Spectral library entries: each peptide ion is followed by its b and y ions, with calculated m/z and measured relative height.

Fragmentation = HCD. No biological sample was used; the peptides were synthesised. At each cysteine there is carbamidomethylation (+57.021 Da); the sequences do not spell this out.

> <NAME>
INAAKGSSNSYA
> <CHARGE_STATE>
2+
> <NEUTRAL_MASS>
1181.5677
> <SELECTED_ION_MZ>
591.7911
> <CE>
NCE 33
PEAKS
228.13 / 100% b2
253.12 / 96% y2
299.17 / 50% b3
340.15 / 4% y3
370.21 / 19% b4
422.22 / 8% b9²⁺
465.74 / 23% b10²⁺
498.30 / 8% b5
555.32 / 8% b6
642.36 / 8% b7
729.39 / 12% b8
813.37 / 23% y8
843.43 / 27% b9
884.41 / 27% y9
930.46 / 81% b10
955.45 / 58% y10
1069.49 / 35% y11
$$$$

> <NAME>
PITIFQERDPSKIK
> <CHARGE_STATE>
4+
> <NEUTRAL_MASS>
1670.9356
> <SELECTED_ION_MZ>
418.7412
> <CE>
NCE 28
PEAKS
147.11 / 29% y1
211.14 / 33% b2
260.20 / 21% y2
286.69 / 100% y5²⁺
312.19 / 41% b3
388.29 / 8% y3
416.56 / 4% y10³⁺
422.26 / 4% y7²⁺
425.28 / 22% b4
454.26 / 3% y11³⁺
475.32 / 28% y4
486.78 / 27% y8²⁺
487.94 / 3% y12³⁺
509.28 / 1% b13³⁺
525.63 / 1% y13³⁺
550.79 / 73% b9²⁺
572.38 / 24% y5
624.34 / 78% y10²⁺
680.88 / 17% y11²⁺
731.41 / 15% y12²⁺
$$$$

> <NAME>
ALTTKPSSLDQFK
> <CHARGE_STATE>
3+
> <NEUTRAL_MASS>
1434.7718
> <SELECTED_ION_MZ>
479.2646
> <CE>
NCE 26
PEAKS
147.11 / 2% y1
185.13 / 20% b2
286.18 / 2% b3
294.18 / 2% y2
422.24 / 4% y3
461.24 / 5% y8²⁺
525.28 / 17% y9²⁺
537.27 / 6% y4
575.81 / 8% y10²⁺
626.33 / 100% y11²⁺
650.35 / 2% y5
682.87 / 5% y12²⁺
737.38 / 2% y6
824.41 / 2% y7
921.47 / 33% y8
1049.56 / 2% y9
$$$$

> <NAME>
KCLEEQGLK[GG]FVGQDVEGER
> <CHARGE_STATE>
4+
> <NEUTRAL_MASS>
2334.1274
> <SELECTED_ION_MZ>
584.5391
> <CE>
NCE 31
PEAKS
175.12 / 11% y1
289.13 / 4% b2
295.15 / 4% y5²⁺
304.16 / 3% y2
330.65 / 2% b5²⁺
361.18 / 49% y3
394.68 / 3% b6²⁺
402.22 / 10% b3
416.69 / 1% y7²⁺
423.19 / 4% b7²⁺
490.23 / 100% y4
531.26 / 16% b4
559.28 / 1% y14³⁺
589.29 / 32% y5
600.81 / 7% b9²⁺
660.30 / 18% b5
674.34 / 10% b10²⁺
689.34 / 14% y11²⁺
704.32 / 44% y6
723.87 / 11% b11²⁺
745.88 / 2% y12²⁺
752.38 / 8% b12²⁺
774.39 / 5% y13²⁺
788.36 / 8% b6
832.38 / 6% y7
845.38 / 17% b7
873.93 / 14% b14²⁺
889.40 / 20% y8
958.47 / 18% b8
988.47 / 8% y9
1135.54 / 7% y10
1200.60 / 3% b9
1347.67 / 1% b10
$$$$

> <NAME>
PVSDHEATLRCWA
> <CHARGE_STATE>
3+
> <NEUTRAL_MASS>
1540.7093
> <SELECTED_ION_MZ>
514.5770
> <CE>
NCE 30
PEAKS
197.13 / 32% b2
268.63 / 67% b5²⁺
276.13 / 6% y2
284.16 / 3% b3
333.15 / 100% b6²⁺
353.18 / 1% y5²⁺
368.67 / 43% b7²⁺
399.19 / 17% b4
403.70 / 2% y6²⁺
419.19 / 10% b8²⁺
436.16 / 6% y3
536.25 / 39% b5
553.78 / 11% b10²⁺
572.27 / 39% y9²⁺
592.27 / 23% y4
629.79 / 13% y10²⁺
633.80 / 20% b11²⁺
665.29 / 11% b6
673.30 / 93% y11²⁺
705.35 / 30% y5
722.84 / 93% y12²⁺
726.84 / 6% b12²⁺
736.33 / 6% b7
806.40 / 67% y6
837.37 / 2% b8
877.43 / 77% y7
1006.48 / 28% y8
$$$$

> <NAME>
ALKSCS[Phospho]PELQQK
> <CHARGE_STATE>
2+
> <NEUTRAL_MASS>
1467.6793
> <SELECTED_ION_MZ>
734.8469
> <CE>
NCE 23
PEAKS
147.11 / 16% y1
275.17 / 35% y2
313.22 / 19% b3
400.26 / 21% b4
403.23 / 33% y3
516.31 / 27% y4
560.29 / 15% b5
642.79 / 100% y10²⁺
661.79 / 13% b11²⁺
727.28 / 16% b6
742.41 / 100% y6
909.41 / 10% y7
953.38 / 16% b8
1066.46 / 41% b9
1069.44 / 11% y8
1156.47 / 91% y9
1194.52 / 32% b10
1322.58 / 15% b11
$$$$

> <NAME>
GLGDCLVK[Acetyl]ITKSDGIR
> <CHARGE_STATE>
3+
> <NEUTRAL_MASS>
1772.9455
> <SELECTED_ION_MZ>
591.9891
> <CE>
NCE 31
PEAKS
171.11 / 19% b2
175.12 / 4% y1
228.13 / 4% b3
338.19 / 1% y6²⁺
343.16 / 2% b4
345.22 / 16% y3
388.72 / 3% y7²⁺
445.26 / 2% y8²⁺
460.25 / 2% y4
530.31 / 23% y9²⁺
547.28 / 11% y5
579.85 / 32% y10²⁺
616.28 / 2% b6
636.39 / 24% y11²⁺
675.38 / 7% y6
715.34 / 5% b7
716.40 / 35% y12²⁺
773.92 / 14% y13²⁺
776.43 / 25% y7
802.43 / 100% y14²⁺
889.51 / 20% y8
1059.62 / 20% y9
1158.68 / 8% y10
1271.77 / 1% y11
$$$$

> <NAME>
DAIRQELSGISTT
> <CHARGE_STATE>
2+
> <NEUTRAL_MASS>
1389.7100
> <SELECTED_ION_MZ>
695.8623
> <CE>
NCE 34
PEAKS
120.07 / 17% y1
187.07 / 5% b2
221.11 / 35% y2
300.16 / 16% b3
308.15 / 10% y3
357.18 / 6% b6²⁺
413.72 / 5% b7²⁺
456.26 / 10% b4
457.24 / 6% b8²⁺
485.75 / 9% b9²⁺
565.28 / 2% y6
584.32 / 4% b5
585.81 / 5% b11²⁺
678.37 / 6% y7
713.36 / 38% b6
826.44 / 32% b7
913.47 / 24% b8
970.50 / 100% b9
1083.58 / 46% b10
1091.57 / 2% y10
1170.61 / 17% b11
$$$$

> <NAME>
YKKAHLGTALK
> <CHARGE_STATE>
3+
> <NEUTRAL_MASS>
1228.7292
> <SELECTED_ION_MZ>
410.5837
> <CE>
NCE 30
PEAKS
147.11 / 100% y1
260.20 / 19% y2
292.17 / 11% b2
314.68 / 15% b5²⁺
331.23 / 5% y3
370.23 / 19% y7²⁺
371.22 / 17% b6²⁺
405.75 / 11% y8²⁺
432.28 / 5% y4
469.79 / 55% y9²⁺
485.78 / 45% b9²⁺
489.30 / 49% y5
533.84 / 37% y10²⁺
542.32 / 11% b10²⁺
602.39 / 31% y6
628.36 / 9% b5
739.45 / 11% y7
810.48 / 16% y8
970.55 / 7% b9
$$$$